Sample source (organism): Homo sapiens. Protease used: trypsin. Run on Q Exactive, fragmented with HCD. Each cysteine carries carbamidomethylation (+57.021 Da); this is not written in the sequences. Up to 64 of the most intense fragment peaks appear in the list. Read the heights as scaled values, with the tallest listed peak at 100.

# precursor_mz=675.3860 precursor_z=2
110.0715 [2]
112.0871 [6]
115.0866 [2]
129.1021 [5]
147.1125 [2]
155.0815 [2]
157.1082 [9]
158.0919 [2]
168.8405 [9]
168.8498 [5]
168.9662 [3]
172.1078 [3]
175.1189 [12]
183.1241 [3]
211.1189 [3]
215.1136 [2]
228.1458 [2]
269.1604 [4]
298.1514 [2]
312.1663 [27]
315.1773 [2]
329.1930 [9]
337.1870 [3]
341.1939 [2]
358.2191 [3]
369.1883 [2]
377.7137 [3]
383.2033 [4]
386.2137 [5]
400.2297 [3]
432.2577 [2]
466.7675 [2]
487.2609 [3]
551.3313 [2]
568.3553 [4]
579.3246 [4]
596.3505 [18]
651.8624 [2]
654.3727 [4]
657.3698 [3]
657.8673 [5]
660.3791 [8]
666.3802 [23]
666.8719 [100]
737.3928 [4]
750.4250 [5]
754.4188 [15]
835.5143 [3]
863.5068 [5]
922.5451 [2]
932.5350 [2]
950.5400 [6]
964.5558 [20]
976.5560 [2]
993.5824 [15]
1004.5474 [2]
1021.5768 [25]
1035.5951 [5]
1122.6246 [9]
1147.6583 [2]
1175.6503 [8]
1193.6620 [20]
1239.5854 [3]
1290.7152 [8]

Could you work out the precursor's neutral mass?
1348.757 Da [(m/z − 1.00728) × 2].

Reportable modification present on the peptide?
None.

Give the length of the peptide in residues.
The peptide has 14 residues.

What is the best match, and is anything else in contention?
RASAPLPGLSAPGR (very strong, 99%)

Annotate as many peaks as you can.
p-NH3++ 666.8719 | y3-NH3+ 312.1663 | b11+ 1021.5768 | p-H2O++ 666.3802 | y13+ 1193.6620 | y10+ 964.5558 | b6+ 596.3505 | a11+ 993.5824 | y8+ 754.4188 | y1+ 175.1189 | y3+ 329.1930 | y1-H2O+ 157.1082 | y12+ 1122.6246 | b13+ 1175.6503 | imm R-NH3 112.0871 | b10+ 950.5400 | b4+ 386.2137 | b8+ 750.4250 | y11+ 1035.5951 | b9+ 863.5068 | y8-NH3+ 737.3928 | a6+ 568.3553 | b6-NH3+ 579.3246 | y4-NH3+ 383.2033 | a4+ 358.2191 | a9+ 835.5143 | y8++ 377.7137 | b2-NH3+ 211.1189 | y5+ 487.2609 | y7+ 657.3698 | y4+ 400.2297 | b3+ 315.1773 | int(PG) 155.0815 | b10-H2O++ 466.7675 | b11-NH3+ 1004.5474 | a13+ 1147.6583 | a10+ 922.5451 | b4-NH3+ 369.1883 | b2+ 228.1458 | b3-NH3+ 298.1514 | y1-NH3+ 158.0919 | b10-H2O+ 932.5350 | y2-NH3+ 215.1136 | b9++ 432.2577

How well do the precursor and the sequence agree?
Calculation gives m/z 675.3860, hence an error of -0.1 ppm.